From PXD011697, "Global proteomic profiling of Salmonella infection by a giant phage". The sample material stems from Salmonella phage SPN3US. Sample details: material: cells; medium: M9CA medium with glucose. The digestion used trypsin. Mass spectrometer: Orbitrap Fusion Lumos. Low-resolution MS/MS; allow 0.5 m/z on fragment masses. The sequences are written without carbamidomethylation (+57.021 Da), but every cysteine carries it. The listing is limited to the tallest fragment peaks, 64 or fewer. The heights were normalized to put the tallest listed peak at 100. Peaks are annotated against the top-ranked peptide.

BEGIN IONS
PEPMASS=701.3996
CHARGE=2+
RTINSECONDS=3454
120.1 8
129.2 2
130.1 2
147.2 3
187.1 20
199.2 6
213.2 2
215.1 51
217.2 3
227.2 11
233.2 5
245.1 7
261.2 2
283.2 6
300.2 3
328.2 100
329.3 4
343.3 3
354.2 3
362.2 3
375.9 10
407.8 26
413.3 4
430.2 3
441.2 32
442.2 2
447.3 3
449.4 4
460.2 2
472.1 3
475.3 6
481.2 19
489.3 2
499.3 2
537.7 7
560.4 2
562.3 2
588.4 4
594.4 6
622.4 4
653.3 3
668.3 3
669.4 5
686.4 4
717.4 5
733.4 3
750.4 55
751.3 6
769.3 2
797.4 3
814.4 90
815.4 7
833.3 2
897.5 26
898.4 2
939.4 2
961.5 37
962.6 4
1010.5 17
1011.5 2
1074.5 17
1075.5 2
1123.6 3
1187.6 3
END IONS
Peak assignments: 120.1: imm F, 147.2: y_1, 187.1: a_2, 215.1: b_2, 300.2: a_3, 328.2: b_3, 343.3: y_3, 407.8: y_7(2+), 413.3: a_4, 441.2: b_4, 442.2: b_4 isotope, 481.2: y_4-18 or y_8(2+), 499.3: y_4, 537.7: y_9(2+), 560.4: a_5, 588.4: b_5, 594.4: y_10(2+), 717.4: y_6, 797.4: y_7-17, 814.4: y_7, 815.4: y_7 isotope, 961.5: y_8, 962.6: y_8 isotope, 1074.5: y_9, 1075.5: y_9 isotope, 1187.6: y_10
Candidate sequences:
1) DVILFPAM(ox)RPVK [0.99]
Modified residues: oxidation on M8; Elemental formula: C65H108N16O16S; Calculated mass: 1400.7850 Da; Precursor mass error: -0.2 ppm; Cleavages seen: 8 of 11; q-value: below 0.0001; Neutral mass: 1400.785 Da; Order taken from the database: D1-V2, A7-M8, P10-V11